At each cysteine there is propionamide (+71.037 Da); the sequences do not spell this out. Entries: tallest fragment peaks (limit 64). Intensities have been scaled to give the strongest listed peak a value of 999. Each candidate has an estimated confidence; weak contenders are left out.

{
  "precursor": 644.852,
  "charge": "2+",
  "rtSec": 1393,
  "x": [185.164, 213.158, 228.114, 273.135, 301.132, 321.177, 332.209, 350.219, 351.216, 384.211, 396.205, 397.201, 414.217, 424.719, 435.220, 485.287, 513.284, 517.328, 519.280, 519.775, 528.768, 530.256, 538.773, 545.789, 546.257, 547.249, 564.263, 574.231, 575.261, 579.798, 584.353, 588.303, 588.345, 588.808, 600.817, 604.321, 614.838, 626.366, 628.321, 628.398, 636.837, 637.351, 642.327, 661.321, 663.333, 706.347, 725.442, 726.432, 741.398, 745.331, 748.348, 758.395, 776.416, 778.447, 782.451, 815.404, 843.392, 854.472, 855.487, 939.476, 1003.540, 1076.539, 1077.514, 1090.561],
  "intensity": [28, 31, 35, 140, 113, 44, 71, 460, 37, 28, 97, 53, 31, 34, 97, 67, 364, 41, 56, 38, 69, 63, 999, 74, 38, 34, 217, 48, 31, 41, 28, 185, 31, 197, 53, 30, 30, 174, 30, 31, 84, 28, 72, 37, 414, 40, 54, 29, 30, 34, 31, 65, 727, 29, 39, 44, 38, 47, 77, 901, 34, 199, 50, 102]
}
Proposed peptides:
* IVHYLVENSSK (0.99)
PTMs: none | Theoretical neutral mass: 1287.6823 Da | Cleavages seen: 8 of 10 | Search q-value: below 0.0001 | Protein's organism: Homo sapiens | Neutral mass: 1287.689 Da
Marked peaks:
| m/z | ion |
|---|---|
| 321.177 | y3 |
| 435.220 | y4 |
| 564.263 | y5 |
| 663.333 | y6 |
| 776.416 | y7 |
| 939.476 | y8 |
| 1076.539 | y9 |
| 538.773 | y9 2+ |
| 588.303 | y10 2+ |
| 213.158 | b2 |
| 350.219 | b3 |
| 513.284 | b4 |
| 626.366 | b5 |
| 725.442 | b6 |
| 854.472 | b7 |
| 546.257 | y5-H2O |
| 530.256 | y9-NH3 2+ |
| 579.798 | y10-NH3 2+ |
| 332.209 | b3-H2O |
| 519.280 | b9-H2O 2+ |
| 185.164 | a2 |
| 485.287 | a4 |
| 273.135 | internal HY-CO |
| 301.132 | internal HY |
| 414.217 | internal HYL |
| 588.808 | y10 2+ iso1 |

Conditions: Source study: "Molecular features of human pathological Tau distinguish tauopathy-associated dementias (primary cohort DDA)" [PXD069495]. This one is from Homo sapiens. Experimental condition: material: cerebral cortex; clinical group: chronic traumatic encephalopathy; extract: sarkosyl-insoluble fraction. Digest: trypsin. Spectra were acquired on timsTOF Pro.